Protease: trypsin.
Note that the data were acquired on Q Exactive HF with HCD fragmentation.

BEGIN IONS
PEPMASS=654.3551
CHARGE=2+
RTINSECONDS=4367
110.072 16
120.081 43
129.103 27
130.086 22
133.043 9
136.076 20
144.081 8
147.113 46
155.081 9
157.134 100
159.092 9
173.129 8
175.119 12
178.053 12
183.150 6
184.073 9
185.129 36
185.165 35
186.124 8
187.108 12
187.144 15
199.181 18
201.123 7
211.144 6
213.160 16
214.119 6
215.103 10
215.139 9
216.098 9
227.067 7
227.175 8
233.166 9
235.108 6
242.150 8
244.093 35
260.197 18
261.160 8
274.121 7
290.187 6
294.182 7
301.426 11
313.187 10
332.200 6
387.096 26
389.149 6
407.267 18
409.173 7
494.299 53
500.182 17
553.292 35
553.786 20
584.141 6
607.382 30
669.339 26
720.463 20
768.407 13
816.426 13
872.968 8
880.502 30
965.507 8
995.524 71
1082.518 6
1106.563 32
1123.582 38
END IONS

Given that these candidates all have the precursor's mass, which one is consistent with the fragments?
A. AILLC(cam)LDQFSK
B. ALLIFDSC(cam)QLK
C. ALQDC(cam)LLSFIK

The answer is ALQDC(cam)LLSFIK, option C.

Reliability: 0.99
Fragment ions: a2 at 157.134, y8 at 995.524, y4 at 494.299, y1 at 147.113, imm F at 120.081, y9 at 1123.582, b2 at 185.129, y9-H2O++ at 553.292, internal-QD at 244.093, y9-NH3 at 1106.563, y5 at 607.382, y7 at 880.502, y1-H2O at 129.103, y1-NH3 at 130.086, y6 at 720.463, y9-NH3++ at 553.786, y2 at 260.197, y3 at 407.267, internal-LL-CO at 199.181, b3 at 313.187, internal-FI-CO at 233.166, internal-QD-CO at 216.098, imm C(cam) at 133.043, internal-LQ at 242.150, internal-LS-CO at 173.129, internal-LL at 227.175, internal-FI at 261.160, internal-C(cam)L at 274.121, internal-LS at 201.123, internal-DC(cam)L at 389.149, internal-SF at 235.108